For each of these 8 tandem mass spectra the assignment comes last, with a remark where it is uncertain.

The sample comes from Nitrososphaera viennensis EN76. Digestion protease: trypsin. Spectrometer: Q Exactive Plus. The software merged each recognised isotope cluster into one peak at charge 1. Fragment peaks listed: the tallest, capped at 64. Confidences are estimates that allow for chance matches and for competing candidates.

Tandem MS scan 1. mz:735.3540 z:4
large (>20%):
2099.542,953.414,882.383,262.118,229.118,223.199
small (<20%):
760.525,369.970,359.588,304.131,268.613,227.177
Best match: EVFGGLLSSFFKDTDDVKAGFEEMNR, possible, 60%; else something unlisted, possible, 40%
Assignments: 227.18 internal LL | 229.12 b2 | 262.12 internal FGG | 882.38 y7 | 953.41 y8

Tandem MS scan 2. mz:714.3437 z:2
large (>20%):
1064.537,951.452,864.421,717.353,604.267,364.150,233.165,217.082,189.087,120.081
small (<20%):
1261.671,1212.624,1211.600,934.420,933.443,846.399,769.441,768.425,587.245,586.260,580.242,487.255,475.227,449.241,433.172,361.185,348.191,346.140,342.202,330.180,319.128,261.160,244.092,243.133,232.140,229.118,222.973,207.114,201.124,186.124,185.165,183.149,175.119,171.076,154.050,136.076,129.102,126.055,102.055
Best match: SEFLSFLENEGR, confident, 99%
Error: -0.0 ppm
Share of listed intensity explained: 91%
Organism: Nitrososphaera viennensis
Assignments: 102.06 immonium E | 120.08 immonium F | 175.12 y1 | 189.09 a2 | 201.12 internal LS | 217.08 b2 | 232.14 y2 | 233.17 internal FL-CO | 243.13 internal LE | 244.09 internal EN | 261.16 internal FL | 330.18 internal FLS-H2O | 346.14 b3-H2O | 348.19 internal FLS | 361.19 y3 | 364.15 b3 | 475.23 y4 | 586.26 y5-H2O | 587.25 y5-NH3 | 604.27 y5 | 717.35 y6 | 864.42 y7 | 933.44 y8-H2O | 934.42 y8-NH3 | 951.45 y8 | 1064.54 y9 | 1211.60 y10

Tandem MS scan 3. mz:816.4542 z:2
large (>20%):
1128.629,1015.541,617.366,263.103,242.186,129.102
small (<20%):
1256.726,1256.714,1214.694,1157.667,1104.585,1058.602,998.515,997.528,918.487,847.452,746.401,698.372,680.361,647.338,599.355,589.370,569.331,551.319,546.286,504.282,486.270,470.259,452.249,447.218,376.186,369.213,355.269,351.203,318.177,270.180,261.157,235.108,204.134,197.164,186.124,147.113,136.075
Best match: DFLKLPATVTVEGNK, confident, 99%
Error: +0.5 ppm
Share of listed intensity explained: 90%
Organism: Nitrososphaera viennensis
Assignments: 129.10 y1-H2O | 147.11 y1 | 235.11 a2 | 242.19 internal LK | 261.16 y2 | 263.10 b2 | 318.18 y3 | 355.27 internal LKL | 369.21 internal PATV | 376.19 b3 | 447.22 y4 | 470.26 internal PATVT | 486.27 b4-H2O | 504.28 b4 | 546.29 y5 | 569.33 internal PATVTV | 589.37 a5 | 599.36 b5-H2O | 617.37 b5 | 647.34 y6 | 746.40 y7 | 847.45 y8 | 918.49 y9 | 997.53 y10-H2O | 998.52 y10-NH3 | 1015.54 y10 | 1128.63 y11 | 1256.73 y12

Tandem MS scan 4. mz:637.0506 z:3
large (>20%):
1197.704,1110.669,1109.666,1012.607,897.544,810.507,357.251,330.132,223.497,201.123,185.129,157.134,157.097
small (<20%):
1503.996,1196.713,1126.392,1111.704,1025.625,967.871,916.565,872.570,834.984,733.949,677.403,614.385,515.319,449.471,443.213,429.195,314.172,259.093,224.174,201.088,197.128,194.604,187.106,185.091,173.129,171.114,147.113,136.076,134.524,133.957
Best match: KITVDDVLKSPVVASPLK, probable, 90%
Error: +0.2 ppm
Share of listed intensity explained: 28%
Organism: Nitrososphaera viennensis
Assignments: 147.11 y1 | 224.17 b2-H2O | 330.13 internal VDD | 357.25 y3 | 429.20 internal VDDV | 443.21 internal DDVL | 515.32 y5 | 614.39 y6 | 810.51 y8 | 897.54 y9 | 1012.61 b9 | 1025.63 y10

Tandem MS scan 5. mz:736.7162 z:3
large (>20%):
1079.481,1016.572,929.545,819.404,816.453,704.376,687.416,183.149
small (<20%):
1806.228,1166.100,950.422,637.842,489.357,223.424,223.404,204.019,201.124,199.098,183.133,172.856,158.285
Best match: GRDLVYDMELSLEDVLRGK, probable, 90%
Error: +0.5 ppm
Share of listed intensity explained: 69%
Organism: Nitrososphaera viennensis
Assignments: 201.12 internal LS | 687.42 y6 | 704.38 b6 | 816.45 y7 | 819.40 b7 | 929.55 y8 | 950.42 b8 | 1016.57 y9 | 1079.48 b9

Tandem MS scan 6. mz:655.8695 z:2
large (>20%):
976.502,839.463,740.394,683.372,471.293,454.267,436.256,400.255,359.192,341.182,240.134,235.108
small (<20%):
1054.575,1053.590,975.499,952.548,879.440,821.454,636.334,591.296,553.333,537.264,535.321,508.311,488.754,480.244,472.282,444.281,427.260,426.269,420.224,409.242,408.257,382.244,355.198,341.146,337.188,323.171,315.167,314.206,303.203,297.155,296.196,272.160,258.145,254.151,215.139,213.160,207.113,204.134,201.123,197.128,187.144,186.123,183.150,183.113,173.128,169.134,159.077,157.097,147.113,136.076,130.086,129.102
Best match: GTVTIVGPDAPVGK, confident, 99%
Error: +0.2 ppm
Share of listed intensity explained: 78%
Organism: Nitrososphaera viennensis
Assignments: 129.10 y1-H2O | 130.09 y1-NH3 | 147.11 y1 | 157.10 internal VG | 159.08 b2 | 169.13 internal PV-CO | 173.13 internal TV-CO | 183.11 internal TV-H2O | 186.12 y2-H2O | 187.14 internal TI-CO | 197.13 internal PV | 201.12 internal TV | 204.13 y2 | 213.16 internal IV | 215.14 internal TI | 240.13 b3-H2O | 254.15 internal VGP | 258.15 b3 | 296.20 internal VTI-H2O | 303.20 y3 | 314.21 internal VTI | 341.15 internal GPDA | 341.18 b4-H2O | 359.19 b4 | 382.24 y4-H2O | 400.26 y4 | 454.27 b5-H2O | 471.29 y5 | 480.24 internal PDAPV | 537.26 internal PDAPVG | 553.33 b6-H2O | 683.37 y7 | 740.39 y8 | 821.45 y9-H2O | 839.46 y9 | 952.55 y10 | 1053.59 y11

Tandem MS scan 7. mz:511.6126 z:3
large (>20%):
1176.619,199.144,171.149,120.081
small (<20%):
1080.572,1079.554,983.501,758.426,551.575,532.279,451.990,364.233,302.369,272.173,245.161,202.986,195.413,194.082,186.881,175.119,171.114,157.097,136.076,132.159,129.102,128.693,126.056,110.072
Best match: VVASPPSHLMELPR, probable, 90%
Error: -1.4 ppm
Share of listed intensity explained: 73%
Organism: Nitrososphaera viennensis
Assignments: 110.07 immonium H | 171.11 internal VA | 171.15 a2 | 175.12 y1 | 199.14 b2 | 272.17 y2 | 758.43 y6 | 1079.55 y9 | 1176.62 y10

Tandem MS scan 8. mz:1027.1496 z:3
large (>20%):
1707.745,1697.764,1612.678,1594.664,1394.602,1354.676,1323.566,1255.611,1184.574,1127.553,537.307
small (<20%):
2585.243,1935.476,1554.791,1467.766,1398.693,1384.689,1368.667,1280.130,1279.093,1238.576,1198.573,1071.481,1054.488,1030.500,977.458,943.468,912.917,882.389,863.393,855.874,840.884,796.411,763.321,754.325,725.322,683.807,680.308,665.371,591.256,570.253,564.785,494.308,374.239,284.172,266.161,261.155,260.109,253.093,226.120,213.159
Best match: KYYDQPFEHDAMSIVAGPSFMQYLNK, confident, 99%
Error: +0.5 ppm
Share of listed intensity explained: 83%
Organism: Nitrososphaera viennensis
Assignments: 213.16 internal IV | 226.12 internal QP | 253.09 internal HD | 261.16 y2 | 374.24 y3 | 537.31 y4 | 570.25 b4 | 591.26 internal PSFMQ | 665.37 y5 | 680.31 b5-H2O | 754.33 b12-H2O++ | 763.32 b12++ | 796.41 y6 | 863.39 b14++ | 912.92 b15++ | 943.47 y7 | 1030.50 y8 | 1071.48 b8 | 1127.55 y9 | 1184.57 y10 | 1238.58 y11-NH3 | 1255.61 y11 | 1323.57 b10 | 1354.68 y12 | 1394.60 b11 | 1467.77 y13 | 1554.79 y14 | 1594.66 b13-H2O | 1612.68 b13 | 1707.75 b14-H2O